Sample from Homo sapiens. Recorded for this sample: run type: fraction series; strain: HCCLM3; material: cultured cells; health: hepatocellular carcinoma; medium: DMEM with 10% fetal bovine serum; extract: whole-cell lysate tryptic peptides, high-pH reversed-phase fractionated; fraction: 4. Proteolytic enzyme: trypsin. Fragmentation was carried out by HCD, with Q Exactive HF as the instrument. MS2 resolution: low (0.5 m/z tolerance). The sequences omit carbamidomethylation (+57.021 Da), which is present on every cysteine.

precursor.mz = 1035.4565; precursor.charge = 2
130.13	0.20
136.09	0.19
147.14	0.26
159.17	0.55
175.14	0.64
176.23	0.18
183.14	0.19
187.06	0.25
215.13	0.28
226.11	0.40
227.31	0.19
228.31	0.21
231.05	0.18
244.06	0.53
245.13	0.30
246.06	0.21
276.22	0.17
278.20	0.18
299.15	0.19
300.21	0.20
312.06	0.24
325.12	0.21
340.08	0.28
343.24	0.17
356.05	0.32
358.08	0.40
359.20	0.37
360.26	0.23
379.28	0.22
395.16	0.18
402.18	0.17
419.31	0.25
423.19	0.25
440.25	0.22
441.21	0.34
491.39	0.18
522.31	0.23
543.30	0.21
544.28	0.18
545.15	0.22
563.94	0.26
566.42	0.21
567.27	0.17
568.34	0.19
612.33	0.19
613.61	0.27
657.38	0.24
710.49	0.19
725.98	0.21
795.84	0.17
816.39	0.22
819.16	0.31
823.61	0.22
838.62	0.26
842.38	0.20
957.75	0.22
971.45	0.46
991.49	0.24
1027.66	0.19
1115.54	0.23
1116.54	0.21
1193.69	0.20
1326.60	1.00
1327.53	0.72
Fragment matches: 175.14 = y1, 419.31 = y3, 710.49 = y5, 823.61 = y6, 1115.54 = y8, 1326.60 = y10, 971.45 = y16 2+, 244.06 = b2, 343.24 = b3, 402.18 = y3-NH3, 226.11 = b2-H2O, 325.12 = b3-H2O, 440.25 = b4-H2O, 441.21 = b4-NH3, 612.33 = b6-H2O, 136.09 = Y immonium, 1327.53 = y10 M+1
Likeliest peptide: QDVDATNPNYEIMCMIR
Probability: 0.99
Chemical formula: C85H136N24O30S3
Calculated mass: 2068.9016 Da
Error: -1.5 ppm
Bond coverage: 9 of 16
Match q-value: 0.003
Protein: Kinesin-like protein KIF2A (KIF2A, O00139)
Position in protein: 186-202
Taxon: Homo sapiens
Termini: one end was not made by the enzyme
Residues whose order the peaks leave open: D4-N7, P8-N9, Y10-E11, M13-C14, M15-I16